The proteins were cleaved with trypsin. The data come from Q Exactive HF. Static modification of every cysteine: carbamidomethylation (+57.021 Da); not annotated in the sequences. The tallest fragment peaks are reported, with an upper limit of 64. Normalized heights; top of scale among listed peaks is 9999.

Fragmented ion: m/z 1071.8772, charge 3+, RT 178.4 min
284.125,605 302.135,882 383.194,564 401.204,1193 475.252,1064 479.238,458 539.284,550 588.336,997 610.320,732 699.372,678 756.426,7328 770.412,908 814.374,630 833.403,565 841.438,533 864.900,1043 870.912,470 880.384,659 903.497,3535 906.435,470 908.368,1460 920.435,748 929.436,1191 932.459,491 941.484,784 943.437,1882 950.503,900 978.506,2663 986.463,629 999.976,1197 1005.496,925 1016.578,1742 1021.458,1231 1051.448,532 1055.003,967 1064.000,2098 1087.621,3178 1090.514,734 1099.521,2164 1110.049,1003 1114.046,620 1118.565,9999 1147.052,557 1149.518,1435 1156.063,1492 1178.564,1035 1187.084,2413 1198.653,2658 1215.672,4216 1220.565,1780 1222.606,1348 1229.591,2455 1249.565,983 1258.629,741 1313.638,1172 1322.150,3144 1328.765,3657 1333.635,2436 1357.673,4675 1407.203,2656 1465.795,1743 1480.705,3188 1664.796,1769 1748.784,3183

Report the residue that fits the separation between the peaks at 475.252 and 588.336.
The match is leucine or isoleucine (L/I): gap 113.084, residue mass 113.084.

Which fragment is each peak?
475.252  y5
588.336  y6
756.426  y8
903.497  y9
1016.578  y10
1087.621  y11
1215.672  y12
1328.765  y13
1465.795  y14
941.484  y18++
1118.565  y22++
1187.084  y23++
1222.606  y24++
1322.150  y27++
1357.673  y28++
1407.203  y29++
302.135  b3
401.204  b4
699.372  b8
770.412  b9
841.438  b10
978.506  b11
1748.784  b19
943.437  b20++
999.976  b21++
1064.000  b22++
1099.521  b23++
1156.063  b24++
1229.591  b25++
1313.638  b27++
1198.653  y12-NH3
1110.049  y22-NH3++
1178.564  y23-NH3++
284.125  b3-H2O
383.194  b4-H2O
610.320  b7-H2O
1055.003  b22-H2O++
1090.514  b23-H2O++
1147.052  b24-H2O++
950.503  a11
539.284  internal PALGAE

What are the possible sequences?
ETAVVAGAAAHPGAEACNAHIQALFPALGAEAK 99%

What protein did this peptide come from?
Pyrophosphate--fructose 6-phosphate 1-phosphotransferase (BN1205_067980, B9Q857, Toxoplasma gondii), residues 624 to 656.

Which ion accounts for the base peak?
Identity of m/z 1118.565: y22++ - the last 22 residues (PGAEACNAHIQALFPALGAEAK), charge 2+.